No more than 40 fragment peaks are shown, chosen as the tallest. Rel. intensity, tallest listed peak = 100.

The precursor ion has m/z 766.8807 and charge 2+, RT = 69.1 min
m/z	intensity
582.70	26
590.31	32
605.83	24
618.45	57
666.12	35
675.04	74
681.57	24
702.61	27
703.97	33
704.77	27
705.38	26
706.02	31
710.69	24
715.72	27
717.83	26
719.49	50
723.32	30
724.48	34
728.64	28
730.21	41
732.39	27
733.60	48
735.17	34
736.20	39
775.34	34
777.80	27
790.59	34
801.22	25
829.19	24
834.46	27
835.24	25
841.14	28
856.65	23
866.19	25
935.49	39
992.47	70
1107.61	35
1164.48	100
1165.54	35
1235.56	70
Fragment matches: 582.70 is y11++, 590.31 is y5, 618.45 is y12++, 675.04 is y13++, 710.69 is y14++, 719.49 is y6, 834.46 is y7, 935.49 is y8, 992.47 is y9, 1107.61 is y10, 1164.48 is y11, 1165.54 is y11 isotope, 1235.56 is y12
Suggested sequence: LAIAGN[+0.9840]GTDENSLTR
Confidence in the match: near certain
Other contenders: none
Modified residues: deamidation on N6; Theoretical neutral mass: 1531.7478 Da; Precursor mass error: -0.6 ppm; Intensity explained: 44%; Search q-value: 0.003; Order not shown by the fragments: N11-R15

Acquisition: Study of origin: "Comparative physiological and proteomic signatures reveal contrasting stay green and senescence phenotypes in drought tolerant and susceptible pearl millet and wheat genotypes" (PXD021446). Species listed for the study: Triticum aestivum and [Pennisetum] glaucum subsp. monodii. SDS/phenol protein extraction, SDS-PAGE pre-fractionation, in-gel trypsin digestion; 1 µg peptides on EASY-Spray C18 50 cm column, 90 min gradient, nESI-MS/MS on LTQ Orbitrap Elite, top-20 CID data-dependent acquisition; NSAF label-free quantification. The sample: extract: total protein, SDS-PAGE pre-fractionated, in-gel tryptic digest. Enzyme used for proteolysis: trypsin. Measured on LTQ Orbitrap Elite (CID). Fragment masses are of low resolution, good to about 0.5 m/z.